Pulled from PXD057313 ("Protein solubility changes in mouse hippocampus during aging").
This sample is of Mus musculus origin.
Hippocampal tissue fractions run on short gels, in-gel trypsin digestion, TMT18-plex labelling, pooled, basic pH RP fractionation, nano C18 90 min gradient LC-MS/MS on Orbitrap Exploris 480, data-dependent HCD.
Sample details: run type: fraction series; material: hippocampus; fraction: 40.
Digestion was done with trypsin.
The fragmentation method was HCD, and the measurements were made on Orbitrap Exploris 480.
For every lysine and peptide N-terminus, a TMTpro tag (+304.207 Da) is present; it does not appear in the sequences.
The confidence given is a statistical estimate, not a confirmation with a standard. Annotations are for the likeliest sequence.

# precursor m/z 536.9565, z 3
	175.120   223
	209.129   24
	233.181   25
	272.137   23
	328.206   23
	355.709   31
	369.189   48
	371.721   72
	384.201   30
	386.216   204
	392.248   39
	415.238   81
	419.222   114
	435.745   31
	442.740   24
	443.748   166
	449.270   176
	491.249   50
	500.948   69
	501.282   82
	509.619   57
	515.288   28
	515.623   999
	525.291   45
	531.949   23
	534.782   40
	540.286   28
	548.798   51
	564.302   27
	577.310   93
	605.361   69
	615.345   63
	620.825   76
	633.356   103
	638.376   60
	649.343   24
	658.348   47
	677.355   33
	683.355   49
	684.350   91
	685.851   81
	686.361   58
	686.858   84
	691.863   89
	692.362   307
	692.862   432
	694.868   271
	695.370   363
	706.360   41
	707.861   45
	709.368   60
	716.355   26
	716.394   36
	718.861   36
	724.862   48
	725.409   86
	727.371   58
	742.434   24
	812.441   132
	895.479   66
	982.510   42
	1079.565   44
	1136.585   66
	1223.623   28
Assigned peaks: 175.12: y1; 386.22: y3; 328.21: y5++; 742.43: y6; 371.72: y6++; 415.24: y7++; 392.25: b1; 449.27: b2; 633.36: b4; 272.14: y2-NH3; 369.19: y3-NH3; 525.29: y4-NH3; 638.38: y5-NH3; 725.41: y6-NH3; 812.44: y7-NH3; 615.35: b4-H2O; 716.39: b5-CH4SO; 605.36: a4; 515.62: p-CH4SO+++
Peptide call: SGPSM(+15.99)SSLRPNR (0.99)
Molecular formula: C59[13C]7H114N20[15N]2O22S
Share of listed intensity explained: 41%
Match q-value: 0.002
Order taken from the database: P3-S4, L8-R9, P10-N11